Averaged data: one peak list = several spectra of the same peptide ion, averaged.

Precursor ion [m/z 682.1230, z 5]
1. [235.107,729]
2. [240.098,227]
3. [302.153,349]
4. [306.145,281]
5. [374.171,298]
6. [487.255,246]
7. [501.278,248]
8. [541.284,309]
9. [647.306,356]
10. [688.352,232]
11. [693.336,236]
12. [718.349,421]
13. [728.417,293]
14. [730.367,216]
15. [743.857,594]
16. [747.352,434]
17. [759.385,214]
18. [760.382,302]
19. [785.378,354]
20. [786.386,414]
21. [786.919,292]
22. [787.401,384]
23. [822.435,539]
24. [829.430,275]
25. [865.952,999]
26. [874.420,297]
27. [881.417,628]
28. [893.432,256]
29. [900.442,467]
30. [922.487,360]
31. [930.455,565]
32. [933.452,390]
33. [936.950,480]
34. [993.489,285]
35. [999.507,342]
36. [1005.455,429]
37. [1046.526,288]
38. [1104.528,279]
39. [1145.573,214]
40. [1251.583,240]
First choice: TQVMTMGGMVEQQLSDAITAMHNQDSDLAKR (low)
Identified fragments: y(12)^2 at 693.336, y(13)^2 at 743.857, y(7)-NH3 at 787.401, y(16)^2 at 893.432, y(17)^2 at 936.950, y(18)^2 at 993.489, y(9) at 1046.526

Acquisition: The sample is from Escherichia coli. Acquired with HCD fragmentation.